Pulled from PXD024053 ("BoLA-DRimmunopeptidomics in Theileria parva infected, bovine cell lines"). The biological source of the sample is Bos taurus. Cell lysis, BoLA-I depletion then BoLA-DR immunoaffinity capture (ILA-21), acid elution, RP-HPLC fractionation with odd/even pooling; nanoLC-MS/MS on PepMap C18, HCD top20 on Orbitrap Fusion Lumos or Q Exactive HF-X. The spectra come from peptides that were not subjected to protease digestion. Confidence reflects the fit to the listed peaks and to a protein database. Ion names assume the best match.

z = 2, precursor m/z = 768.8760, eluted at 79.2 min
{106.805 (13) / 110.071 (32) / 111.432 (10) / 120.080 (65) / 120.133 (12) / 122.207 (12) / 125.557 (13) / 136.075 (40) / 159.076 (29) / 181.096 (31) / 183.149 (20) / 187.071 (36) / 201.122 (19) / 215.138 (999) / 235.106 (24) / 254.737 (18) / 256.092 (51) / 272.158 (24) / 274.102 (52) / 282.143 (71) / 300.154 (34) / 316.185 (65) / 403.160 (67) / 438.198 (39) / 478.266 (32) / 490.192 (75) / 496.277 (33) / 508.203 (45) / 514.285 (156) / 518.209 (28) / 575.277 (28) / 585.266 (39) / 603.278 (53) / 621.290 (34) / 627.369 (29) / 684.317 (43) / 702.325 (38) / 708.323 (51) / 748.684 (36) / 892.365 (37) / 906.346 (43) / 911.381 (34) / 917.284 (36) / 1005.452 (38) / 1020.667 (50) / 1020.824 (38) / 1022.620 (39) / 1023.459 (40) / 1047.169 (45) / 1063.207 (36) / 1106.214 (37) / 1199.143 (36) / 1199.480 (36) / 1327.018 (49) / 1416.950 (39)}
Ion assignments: 215.138 is y2; 514.285 is y5; 490.192 is b5-H2O; 282.143 is int(PTT-H2O); 403.160 is b4-H2O; 120.080 is F immonium; 316.185 is y3; 603.278 is b6-H2O; 274.102 is b3; 256.092 is b3-H2O; 708.323 is b7; 508.203 is b5; 1023.459 is b10; 1005.452 is b10-H2O; 892.365 is b9-H2O; 187.071 is b2; 621.290 is b6; 300.154 is int(PTT); 496.277 is y5-H2O; 627.369 is y6; 159.076 is a2; 235.106 is int(SF); 201.122 is int(SI)
Interpretation: DASFSISSDLPTTPV - high, 99%
PTMs: none
Measured neutral mass: 1535.737 Da
Order not fixed by the main ion series: D1-A2, F4-S5, S8-D9, P11-T12, P14-V15